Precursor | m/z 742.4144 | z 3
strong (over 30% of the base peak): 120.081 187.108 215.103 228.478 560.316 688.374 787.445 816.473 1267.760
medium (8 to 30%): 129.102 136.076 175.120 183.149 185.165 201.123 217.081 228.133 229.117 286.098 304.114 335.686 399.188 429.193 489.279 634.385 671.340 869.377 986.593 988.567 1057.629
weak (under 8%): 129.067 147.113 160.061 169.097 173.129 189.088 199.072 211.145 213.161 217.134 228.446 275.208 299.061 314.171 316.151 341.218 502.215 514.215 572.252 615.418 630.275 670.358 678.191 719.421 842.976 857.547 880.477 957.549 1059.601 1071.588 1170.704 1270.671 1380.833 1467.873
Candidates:
- DVVDLSESLPLAEELNLLKK (99%)
Modified residues: none; Formula: C99H169N23O34; Precursor mass error: +0.5 ppm; Backbone bonds with an ion: 13 of 19; Protein match: ATPase family AAA domain-containing protein 5 (ATAD5, Q96QE3); Position in protein: 212-231; Taxon: Homo sapiens; Observed mass: 2224.221 Da; Order not fixed by the main ion series: D1-V2, L5-E7, E14-L15, N16-L18
Peak identities: 187.108 [a2], 1267.760 [y11], 215.103 [b2], 634.385 [y11++], 1057.629 [y9], 304.114 [internal SES], 129.102 [y1-H2O], 429.193 [b4], 986.593 [y8], 314.171 [b3], 857.547 [y7], 1170.704 [y10], 1467.873 [y13], 615.418 [y5], 147.113 [y1], 275.208 [y2], 316.151 [internal DLS], 1380.833 [y12], 341.218 [internal LNL]

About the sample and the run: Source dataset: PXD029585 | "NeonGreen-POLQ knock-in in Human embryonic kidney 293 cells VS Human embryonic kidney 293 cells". Origin (species): Homo sapiens. Experimental condition: strain: HEK-293T; material: nuclear extract; extract: mNeonGreen-Trap immunoprecipitation. The protease here was trypsin. Acquisition: HCD on Orbitrap Exploris 480.